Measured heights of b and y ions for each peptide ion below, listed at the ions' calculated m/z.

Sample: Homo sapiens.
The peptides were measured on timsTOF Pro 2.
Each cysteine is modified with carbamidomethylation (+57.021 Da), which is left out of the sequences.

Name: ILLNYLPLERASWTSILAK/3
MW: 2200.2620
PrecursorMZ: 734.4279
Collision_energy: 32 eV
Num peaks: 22
227.175 45 b2
331.234 55 y3
340.259 50 b3
454.302 27 b4
531.350 45 y5
566.827 66 y10²⁺
617.366 12 b5
632.398 26 y6
687.891 51 y12²⁺
730.450 8 b6
736.417 74 y13²⁺
792.959 47 y14²⁺
818.477 38 y7
835.967 44 b14²⁺
874.491 69 y15²⁺
905.509 4 y8
931.512 69 y16²⁺
936.025 29 b16²⁺
940.587 17 b8
976.546 33 y9
988.054 100 y17²⁺
1044.596 44 y18²⁺

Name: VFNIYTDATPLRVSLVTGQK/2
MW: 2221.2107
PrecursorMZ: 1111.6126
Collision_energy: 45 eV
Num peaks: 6
433.241 100 y4
732.425 45 y7
853.409 40 b7
924.446 68 b8
1025.494 56 b9
1197.731 32 y11

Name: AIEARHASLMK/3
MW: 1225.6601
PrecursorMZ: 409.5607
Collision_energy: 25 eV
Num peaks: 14
278.153 59 y2
375.206 25 b7²⁺
391.237 26 y3
418.722 67 b8²⁺
457.255 72 y8²⁺
478.269 46 y4
521.777 100 y9²⁺
549.307 66 y5
578.319 85 y10²⁺
678.368 43 b6
686.365 33 y6
913.504 20 y8
949.521 44 b9
1042.546 5 y9

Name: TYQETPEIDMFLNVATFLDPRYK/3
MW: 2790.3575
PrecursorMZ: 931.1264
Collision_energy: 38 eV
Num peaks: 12
393.177 52 b3
522.219 44 b4
555.801 44 y9²⁺
563.330 54 y4
623.267 47 b5
915.466 60 y15²⁺
938.509 30 y7
1085.056 100 y18²⁺
1135.580 36 y19²⁺
1200.101 62 y20²⁺
1264.130 40 y21²⁺
1323.706 32 y11

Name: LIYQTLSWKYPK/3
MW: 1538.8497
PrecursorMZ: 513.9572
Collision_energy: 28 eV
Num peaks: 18
244.166 74 y2
404.721 47 y6²⁺
407.229 58 y3
461.263 16 y7²⁺
511.787 57 y8²⁺
535.324 41 y4
567.321 53 b9²⁺
575.816 60 y9²⁺
619.345 56 b5
657.348 100 y10²⁺
713.890 27 y11²⁺
721.403 80 y5
808.435 58 y6
921.519 49 y7
1005.540 19 b8
1022.567 43 y8
1133.635 28 b9
1150.625 39 y9

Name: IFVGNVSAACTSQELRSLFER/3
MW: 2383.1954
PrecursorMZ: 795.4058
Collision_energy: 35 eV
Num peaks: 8
360.228 100 b3
630.361 40 b6
763.375 66 y12²⁺
834.412 50 y14²⁺
877.928 28 y15²⁺
984.484 95 y17²⁺
1012.995 74 y18²⁺
1062.529 47 y19²⁺

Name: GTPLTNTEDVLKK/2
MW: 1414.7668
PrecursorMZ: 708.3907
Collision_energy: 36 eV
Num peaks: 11
275.208 82 y2
369.213 73 b4
470.261 98 b5
487.360 28 y4
584.304 100 b6
832.477 10 y7
946.520 37 y8
1047.568 86 y9
1160.652 37 y10
1257.705 76 y11
1269.668 23 b12

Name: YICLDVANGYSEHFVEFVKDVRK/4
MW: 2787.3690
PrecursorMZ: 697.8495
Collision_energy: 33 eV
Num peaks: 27
277.155 57 b2
303.214 48 y2
402.282 35 y3
437.185 47 b3
446.274 100 y7²⁺
510.795 97 y8²⁺
517.309 39 y4
550.269 30 b4
645.404 57 y5
665.296 44 b5
702.393 66 y11²⁺
764.365 47 b6
766.915 49 y12²⁺
810.431 55 y13²⁺
835.402 38 b7
920.473 56 y15²⁺
949.445 52 b8
977.495 36 y16²⁺
1006.466 19 b9
1013.013 52 y17²⁺
1020.584 50 y8
1062.547 62 y18²⁺
1119.652 25 y9
1120.061 41 y19²⁺
1176.603 50 y20²⁺
1403.779 43 y11
1619.854 19 y13

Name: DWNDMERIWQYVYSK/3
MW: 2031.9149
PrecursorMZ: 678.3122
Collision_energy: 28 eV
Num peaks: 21
302.114 59 b2
416.156 39 b3
474.187 60 b7²⁺
487.243 67 y7²⁺
496.277 35 y4
530.729 47 b8²⁺
621.835 48 y9²⁺
623.769 58 b9²⁺
659.340 65 y5
662.224 43 b5
686.356 67 y10²⁺
687.798 35 b10²⁺
751.877 35 y11²⁺
787.398 28 y6
791.266 34 b6
809.390 38 y12²⁺
866.412 100 y13²⁺
943.912 21 b14²⁺
973.478 24 y7
1060.452 4 b8
1246.531 28 b9

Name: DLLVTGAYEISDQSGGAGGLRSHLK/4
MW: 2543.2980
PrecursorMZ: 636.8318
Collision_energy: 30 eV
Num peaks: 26
229.118 40 b2
342.202 36 b3
397.256 28 y3
441.271 21 b4
498.291 70 y10²⁺
526.802 100 y11²⁺
542.318 34 b5
570.318 63 y12²⁺
599.340 32 b6
634.347 64 y13²⁺
670.377 41 b7
691.860 50 y14²⁺
735.376 98 y15²⁺
791.918 60 y16²⁺
833.440 34 b8
856.440 51 y17²⁺
937.971 58 y18²⁺
962.483 27 b9
973.490 43 y19²⁺
995.574 23 y10
1002.001 39 y20²⁺
1052.525 63 y21²⁺
1052.596 18 y11
1075.567 11 b10
1102.059 17 y22²⁺
1139.628 29 y12

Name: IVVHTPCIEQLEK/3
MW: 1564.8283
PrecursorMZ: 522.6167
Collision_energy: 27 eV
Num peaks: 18
276.155 65 y2
389.239 27 y3
449.287 30 b4
460.231 44 y7²⁺
508.758 66 y8²⁺
517.298 52 y4
550.335 29 b5
559.282 64 y9²⁺
627.811 100 y10²⁺
646.341 36 y5
677.345 38 y11²⁺
726.879 60 y12²⁺
759.425 36 y6
807.418 27 b7
919.455 36 y7
1016.508 40 y8
1117.556 19 y9
1254.615 20 y10